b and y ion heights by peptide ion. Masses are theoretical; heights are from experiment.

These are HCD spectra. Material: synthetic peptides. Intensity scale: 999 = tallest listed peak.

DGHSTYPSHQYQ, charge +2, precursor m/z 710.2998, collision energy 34
147.076	464	y1+
173.056	7	b2+
310.115	999	b3+
397.147	404	b4+
438.198	101	y3+
491.704	314	b9++
498.194	224	b5+
555.734	640	b10++
575.257	229	y4+
624.276	84	y10++
637.265	122	b11++
661.258	336	b6+
662.289	120	y5+
758.310	29	b7+
759.342	524	y6+
845.342	125	b8+
922.405	136	y7+
982.401	137	b9+
1023.453	78	y8+
1110.460	226	b10+
1110.485	226	y9+

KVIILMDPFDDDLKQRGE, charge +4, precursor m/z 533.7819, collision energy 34
148.060	35	y1+
181.095	1	y3++
205.082	11	y2+
227.673	1	b4++
228.171	40	b2+
284.215	5	b5++
309.172	54	y5++
341.255	186	b3+
349.735	3	b6++
361.183	73	y3+
365.714	364	y6++
407.249	2	b7++
408.195	3	y10+++
423.227	55	y7++
440.546	524	y11+++
454.339	388	b4+
455.775	4	b8++
478.888	23	y12+++
480.741	82	y8++
489.242	201	y4+
538.254	231	y9++
567.423	470	b5+
611.789	360	y10++
617.337	99	y5+
660.315	999	y11++
698.463	55	b6+
717.828	163	y12++
730.421	62	y6+
783.349	40	y13++
813.490	62	b7+
839.891	5	y14++
845.448	39	y7+
960.474	49	y8+
1075.501	67	y9+
1222.570	3	y10+

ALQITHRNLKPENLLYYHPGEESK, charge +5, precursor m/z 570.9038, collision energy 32
147.113	145	y1+
185.128	294	b2+
234.145	413	y2+
312.179	22	b8+++
313.187	118	b3+
323.656	487	y6++
363.187	59	y3+
392.185	128	y7++
410.743	13	b7++
467.937	18	b12+++
473.717	45	y8++
492.230	23	y4+
549.251	146	y5+
555.249	147	y9++
559.270	135	y14+++
588.354	33	b10++
601.969	15	y15+++
611.791	117	y10++
646.304	999	y6+
701.402	41	b12++
725.354	38	y12++
758.423	41	b13++
775.398	24	y19+++
783.363	120	y7+
809.080	59	y20+++
814.965	45	b14++
838.402	157	y14++
871.507	31	b15++
946.427	86	y8+
953.039	37	b16++
1034.571	22	b17++
1109.490	88	y9+
1222.574	46	y10+

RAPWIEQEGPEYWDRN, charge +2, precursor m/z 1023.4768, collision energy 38
228.146	323	b2+
289.162	999	y2+
511.278	151	b4+
624.362	184	b5+
753.404	313	b6+
881.463	125	b7+
957.450	271	b15++
1010.505	519	b8+
1036.448	585	y8+
1067.527	395	b9+
1293.622	731	b11+
1422.592	295	y11+
1456.686	258	b12+
1535.676	152	y12+
1757.792	224	b14+

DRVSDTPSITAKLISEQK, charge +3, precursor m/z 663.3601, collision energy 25
147.113	619	y1+
272.135	100	b2+
275.171	894	y2+
404.214	113	y3+
423.258	248	y7++
429.701	121	b8++
458.777	189	y8++
491.246	625	y4+
509.301	501	y9++
536.767	447	b10++
572.286	96	b11++
573.263	561	b5+
604.330	583	y5+
636.333	169	b12++
657.885	258	y12++
674.310	736	b6+
692.875	818	b13++
708.409	770	y13++
717.414	999	y6+
749.417	488	b14++
792.933	120	b15++
809.438	122	y15++
845.509	464	y7+
857.455	726	b16++
858.395	514	b8+
858.973	231	y16++
916.546	293	y8+
921.484	289	b17++
971.479	503	b9+
1017.594	408	y9+
1072.527	223	b10+
1143.564	440	b11+

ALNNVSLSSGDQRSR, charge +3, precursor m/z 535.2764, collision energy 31
175.119	89	y1+
185.128	157	b2+
262.151	10	y2+
273.659	208	y4++
299.171	50	b3+
331.172	11	y5++
359.683	11	y6++
403.199	39	y7++
413.214	63	b4+
446.715	128	y8++
503.257	181	y9++
512.283	51	b5+
546.311	133	y4+
546.773	999	y10++
596.307	330	y11++
599.315	13	b6+
653.329	355	y12++
661.338	12	y5+
710.350	741	y13++
718.359	21	y6+
766.892	29	y14++

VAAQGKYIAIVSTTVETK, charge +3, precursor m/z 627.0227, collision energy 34
147.113	268	y1+
171.113	430	b2+
242.150	85	b3+
248.160	341	y2+
370.208	87	b4+
377.203	216	y3+
416.240	39	b8++
427.230	39	b5+
451.758	147	b9++
476.271	212	y4+
508.300	46	b10++
555.325	110	b6+
577.319	250	y5+
678.367	323	y6+
718.388	266	b7+
755.430	20	y14++
765.399	999	y7+
831.472	191	b8+
854.978	20	y16++
864.467	559	y8+
890.496	35	y17++
902.509	644	b9+
977.551	140	y9+
1015.594	224	b10+
1048.589	115	y10+
1161.672	45	y11+
1324.736	48	y12+

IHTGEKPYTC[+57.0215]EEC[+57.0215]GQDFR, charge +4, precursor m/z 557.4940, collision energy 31
175.119	200	y1+
251.150	600	b2+
283.140	43	y4++
322.187	946	y2+
352.198	120	b3+
391.666	91	y6++
437.214	515	y3+
463.740	57	b8++
514.264	120	b9++
538.262	142	b5+
565.273	290	y4+
594.279	303	b10++
622.294	999	y5+
658.801	302	b11++
666.357	81	b6+
723.322	267	b12++
763.410	36	b7+
782.325	425	y6+
803.337	33	b13++
831.848	38	b14++
911.368	39	y7+
926.473	31	b8+
1027.521	38	b9+

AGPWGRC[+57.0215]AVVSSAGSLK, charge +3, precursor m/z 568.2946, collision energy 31
129.066	55	b2+
147.113	82	y1+
226.119	49	b3+
260.197	65	y2+
313.164	8	b6++
325.179	11	y7++
347.229	44	y3+
374.714	38	y8++
393.179	70	b7++
404.250	90	y4+
412.198	12	b4+
428.698	281	b8++
475.287	124	y5+
478.232	159	b9++
527.766	30	b10++
562.320	256	y6+
571.282	11	b11++
617.832	29	y12++
625.320	14	b6+
646.343	551	y13++
649.352	999	y7+
739.383	581	y14++
748.420	745	y8+
785.351	47	b7+
787.909	214	y15++
816.420	117	y16++
847.488	100	y9+
856.388	234	b8+
955.457	293	b9+
1054.525	35	b10+

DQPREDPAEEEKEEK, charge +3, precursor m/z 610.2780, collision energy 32
147.113	284	y1+
244.093	408	b2+
276.155	175	y2+
544.759	532	y9++
626.289	136	b5+
662.336	172	y5+
741.316	873	b6+
777.339	190	b13++
791.378	289	y6+
793.371	999	y13++
909.406	149	b8+
920.421	391	y7+
991.458	121	y8+

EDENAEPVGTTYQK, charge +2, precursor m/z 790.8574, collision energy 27
245.077	73	b2+
275.171	36	y2+
374.119	34	b3+
438.235	31	y3+
488.162	27	b4+
539.282	45	y4+
559.199	104	b5+
640.330	33	y5+
688.242	86	b6+
697.352	171	y6+
796.420	25	y7+
893.473	999	y8+
1022.515	200	y9+
1093.552	102	y10+
1207.595	99	y11+

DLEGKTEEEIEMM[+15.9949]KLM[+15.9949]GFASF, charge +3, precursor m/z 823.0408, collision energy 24
166.086	756	y1+
229.118	158	b2+
253.118	999	y2+
324.155	158	y3+
358.161	64	b3+
516.230	54	b9++
528.245	62	y5+
543.277	59	b5+
572.772	70	b10++
637.293	131	b11++
896.921	210	b15++
902.410	73	b8+
916.460	143	y8+
970.438	359	b16++
998.949	370	b17++
1031.453	258	b9+
1063.495	103	y9+
1072.483	303	b18++
1108.002	527	b19++
1144.537	161	b10+
1151.518	211	b20++